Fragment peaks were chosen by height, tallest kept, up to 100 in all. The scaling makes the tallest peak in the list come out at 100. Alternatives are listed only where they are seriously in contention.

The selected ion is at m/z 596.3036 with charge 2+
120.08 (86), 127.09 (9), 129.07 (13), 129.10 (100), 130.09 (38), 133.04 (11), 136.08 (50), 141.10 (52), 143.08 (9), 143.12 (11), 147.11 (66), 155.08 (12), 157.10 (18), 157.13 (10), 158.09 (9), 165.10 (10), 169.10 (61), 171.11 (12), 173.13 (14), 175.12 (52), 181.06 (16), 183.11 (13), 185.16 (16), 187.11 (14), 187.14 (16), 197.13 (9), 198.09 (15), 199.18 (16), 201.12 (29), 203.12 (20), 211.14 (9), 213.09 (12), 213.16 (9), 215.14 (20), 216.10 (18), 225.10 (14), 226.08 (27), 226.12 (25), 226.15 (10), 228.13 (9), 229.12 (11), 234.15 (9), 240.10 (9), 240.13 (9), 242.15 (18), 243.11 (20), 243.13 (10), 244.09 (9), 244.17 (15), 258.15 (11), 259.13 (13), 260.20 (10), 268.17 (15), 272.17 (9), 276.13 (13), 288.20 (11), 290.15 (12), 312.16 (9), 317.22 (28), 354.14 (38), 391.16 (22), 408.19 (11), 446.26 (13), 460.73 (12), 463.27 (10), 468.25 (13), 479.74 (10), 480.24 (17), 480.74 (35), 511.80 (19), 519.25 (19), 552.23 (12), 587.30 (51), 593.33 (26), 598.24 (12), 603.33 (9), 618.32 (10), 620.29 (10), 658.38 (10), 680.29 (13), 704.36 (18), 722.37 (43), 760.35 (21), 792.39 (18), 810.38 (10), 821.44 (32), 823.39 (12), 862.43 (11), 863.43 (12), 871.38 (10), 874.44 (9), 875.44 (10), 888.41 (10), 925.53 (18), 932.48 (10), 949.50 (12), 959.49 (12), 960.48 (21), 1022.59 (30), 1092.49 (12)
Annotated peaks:
120.08,Imm-F
129.10,y1-H2O
130.09,y1-NH3
147.11,y1
225.10,b2-H2O
226.08,b2-NH3
243.11,b2
260.20,y2
317.22,y3
354.14,b3-NH3
446.26,y4
587.30,precursor-H2O 2+
593.33,y5
704.36,y6-H2O
722.37,y6
821.44,y7
932.48,y8-NH3
949.50,y8
ID: QNQVEFEGLK (99%)
Mods: none
Molecular formula: C52H82N14O18
Matched intensity: 33%
Cleavages seen: 8 of 9
Measured neutral mass: 1190.593 Da

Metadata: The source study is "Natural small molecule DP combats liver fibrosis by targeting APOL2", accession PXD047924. Origin (species): Homo sapiens. Digestion was done with trypsin. MS2 spectra: HCD, acquired on Q Exactive.